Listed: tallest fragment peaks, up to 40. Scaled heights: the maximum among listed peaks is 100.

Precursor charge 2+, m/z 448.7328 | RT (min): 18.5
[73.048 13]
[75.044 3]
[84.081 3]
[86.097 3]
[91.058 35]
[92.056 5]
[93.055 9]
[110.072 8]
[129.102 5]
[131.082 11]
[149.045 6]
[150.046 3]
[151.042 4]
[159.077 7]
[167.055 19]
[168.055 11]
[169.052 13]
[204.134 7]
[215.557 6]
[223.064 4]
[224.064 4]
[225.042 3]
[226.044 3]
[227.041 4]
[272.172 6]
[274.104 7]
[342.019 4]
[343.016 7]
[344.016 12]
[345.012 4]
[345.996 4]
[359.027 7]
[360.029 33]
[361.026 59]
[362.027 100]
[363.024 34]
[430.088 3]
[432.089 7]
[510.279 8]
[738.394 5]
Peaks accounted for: 272.172 is y2 +PR, 510.279 is y4 +TH, 738.394 is y6 +DI, 159.077 is b2 +SA, 274.104 is b3 +D, 131.082 is a2, 86.097 is immonium L/I, 110.072 is immonium H
Sequence: SADITHPR
Estimated probability: 0.90
PTMs: none; Precursor mass error: -0.1 ppm; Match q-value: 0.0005; Neutral mass: 895.451 Da; Order taken from the database: S1-A2, T5-H6, P7-R8

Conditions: The sample comes from Saccharomyces cerevisiae. Study of how the Cdc5 kinase phosphorylates the nuclease Exo1 during meiotic recombination in budding yeast. TAP-tagged Exo1 was pulled down from synchronous ndt80-deleted meiotic cells after induction of CDC5, and the gel band was analysed to map phosphorylated residues. The sample was digested using trypsin. Fragment spectra were generated by HCD and measured on Q Exactive HF-X.